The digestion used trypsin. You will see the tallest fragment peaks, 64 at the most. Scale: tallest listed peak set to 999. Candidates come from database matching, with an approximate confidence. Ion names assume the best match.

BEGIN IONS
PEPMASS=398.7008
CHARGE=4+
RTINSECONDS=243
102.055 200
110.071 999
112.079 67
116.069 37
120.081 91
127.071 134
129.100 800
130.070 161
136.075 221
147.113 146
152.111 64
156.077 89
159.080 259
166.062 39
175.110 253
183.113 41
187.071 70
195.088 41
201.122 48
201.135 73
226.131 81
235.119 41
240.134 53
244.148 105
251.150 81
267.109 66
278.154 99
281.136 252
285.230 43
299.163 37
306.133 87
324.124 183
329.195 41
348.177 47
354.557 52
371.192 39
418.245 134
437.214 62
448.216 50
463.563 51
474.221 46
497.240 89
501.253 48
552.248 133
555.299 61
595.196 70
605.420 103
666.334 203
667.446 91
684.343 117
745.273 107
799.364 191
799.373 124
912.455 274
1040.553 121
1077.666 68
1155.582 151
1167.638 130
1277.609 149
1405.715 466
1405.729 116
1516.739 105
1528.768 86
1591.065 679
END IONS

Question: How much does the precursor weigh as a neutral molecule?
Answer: That works out to 1590.774 Da: (m/z − 1.00728) × 4.

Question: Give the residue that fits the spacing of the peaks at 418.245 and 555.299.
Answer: The two peaks differ by 137.054; this matches histidine (H), residue mass 137.059.

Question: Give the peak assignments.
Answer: 147.113 -> y1; 152.111 -> y2++; 418.245 -> y3; 555.299 -> y4; 278.154 -> y4++; 684.343 -> y5; 799.373 -> y6; 912.455 -> y7; 1040.553 -> y8; 1155.582 -> y9; 1405.715 -> y11; 187.071 -> b2; 437.214 -> b4; 552.248 -> b5; 666.334 -> y5-H2O; 448.216 -> y7-NH3++; 1516.739 -> y12-H2O; 102.055 -> imm E; 110.071 -> imm H

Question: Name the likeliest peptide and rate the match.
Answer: GEHIDKLDEHDRK, probability 99%

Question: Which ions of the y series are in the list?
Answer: y1, y2, y3, y4, y5, y6, y7, y8, y9 and y11.

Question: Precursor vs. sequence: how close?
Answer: Taking 398.7010 as the calculated m/z, the error equals -0.6 ppm.

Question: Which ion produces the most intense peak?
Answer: The peak at m/z 110.071 is imm H: the immonium ion of histidine.

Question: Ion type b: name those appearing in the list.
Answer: b2, b4 and b5.